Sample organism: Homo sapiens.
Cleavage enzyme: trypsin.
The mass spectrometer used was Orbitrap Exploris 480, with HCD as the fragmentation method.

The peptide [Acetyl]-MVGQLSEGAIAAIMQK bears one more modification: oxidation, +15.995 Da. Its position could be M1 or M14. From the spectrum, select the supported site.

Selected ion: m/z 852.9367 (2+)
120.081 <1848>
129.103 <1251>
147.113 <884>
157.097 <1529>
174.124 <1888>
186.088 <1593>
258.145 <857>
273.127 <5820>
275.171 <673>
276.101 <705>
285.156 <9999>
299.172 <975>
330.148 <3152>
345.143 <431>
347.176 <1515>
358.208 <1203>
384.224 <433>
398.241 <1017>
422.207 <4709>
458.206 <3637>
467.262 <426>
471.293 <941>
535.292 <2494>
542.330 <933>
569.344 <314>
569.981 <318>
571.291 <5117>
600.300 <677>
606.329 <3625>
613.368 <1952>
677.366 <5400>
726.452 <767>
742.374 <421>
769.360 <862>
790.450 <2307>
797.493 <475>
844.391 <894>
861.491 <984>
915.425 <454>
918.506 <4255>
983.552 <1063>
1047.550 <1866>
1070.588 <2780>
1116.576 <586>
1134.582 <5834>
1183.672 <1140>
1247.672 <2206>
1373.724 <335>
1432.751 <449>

Position of the modification: M14. Written out: [Acetyl]-MVGQLSEGAIAAIM[Oxidation]QK. b2 at 273.127, y6 at 677.366 and y11 at 1134.582 can be explained by M14 but not by M1.

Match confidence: confident
Identified fragments:
m/z 129.10: y1-H2O
m/z 147.11: y1
m/z 157.10: internal VG
m/z 186.09: internal GQ
m/z 258.15: y2-NH3
m/z 273.13: b2
m/z 275.17: y2
m/z 276.10: internal M[Oxidation]Q
m/z 285.16: internal VGQ
m/z 299.17: internal GQL
m/z 330.15: b3
m/z 345.14: internal SEGA
m/z 358.21: y3-CH4SO
m/z 398.24: internal VGQL
m/z 422.21: y3
m/z 458.21: b4
m/z 471.29: y4-CH4SO
m/z 535.29: y4
m/z 542.33: y5-CH4SO
m/z 571.29: b5
m/z 606.33: y5
m/z 613.37: y6-CH4SO
m/z 677.37: y6
m/z 726.45: y7-CH4SO
m/z 769.36: b7-H2O
m/z 790.45: y7
m/z 797.49: y8-CH4SO
m/z 844.39: b8
m/z 861.49: y8
m/z 915.43: b9
m/z 918.51: y9
m/z 983.55: y10-CH4SO
m/z 1047.55: y10
m/z 1070.59: y11-CH4SO
m/z 1116.58: y11-H2O
m/z 1134.58: y11
m/z 1183.67: y12-CH4SO
m/z 1247.67: y12
m/z 1432.75: y14